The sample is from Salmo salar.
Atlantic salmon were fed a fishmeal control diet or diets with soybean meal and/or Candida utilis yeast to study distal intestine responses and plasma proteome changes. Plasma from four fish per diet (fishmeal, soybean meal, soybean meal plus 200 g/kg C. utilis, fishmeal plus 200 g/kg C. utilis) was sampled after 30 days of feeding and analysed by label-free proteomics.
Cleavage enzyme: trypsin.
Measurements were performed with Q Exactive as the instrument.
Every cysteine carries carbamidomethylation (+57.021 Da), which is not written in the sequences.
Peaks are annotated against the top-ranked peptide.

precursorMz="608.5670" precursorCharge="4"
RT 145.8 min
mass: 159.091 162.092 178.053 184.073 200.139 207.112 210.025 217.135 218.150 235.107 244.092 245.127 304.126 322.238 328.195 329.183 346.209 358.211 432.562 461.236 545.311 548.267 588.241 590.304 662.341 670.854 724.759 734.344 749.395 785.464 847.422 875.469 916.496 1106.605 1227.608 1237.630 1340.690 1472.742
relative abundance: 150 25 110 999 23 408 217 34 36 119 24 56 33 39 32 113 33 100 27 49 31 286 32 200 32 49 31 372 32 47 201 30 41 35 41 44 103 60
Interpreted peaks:
- 159.09: W immonium
- 200.14: y2-H2O
- 207.11: a2
- 217.14: internal PF-CO
- 218.15: y2
- 235.11: b2
- 244.09: internal DQ
- 245.13: internal PF
- 304.13: b3-H2O
- 328.20: y3-H2O
- 329.18: y3-NH3
- 346.21: y3
- 358.21: internal PFL
- 461.24: y4
- 548.27: y5
- 662.34: b12-NH3++
- 670.85: b12++
- 734.34: y6
- 847.42: y7
- 1227.61: b11
- 1340.69: b12
Rank 1: SFSSFSALRPFLMILWSDQAK
How sure: 0.90
Elemental formula: C114H171N27O30S | Calculated monoisotopic mass: 2430.2406 Da | Precursor error: -0.7 ppm | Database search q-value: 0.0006 | Taxon: Salmo salar | Residues the ladder does not order: S1-F2, S3-F11, M13-I14, A20-K21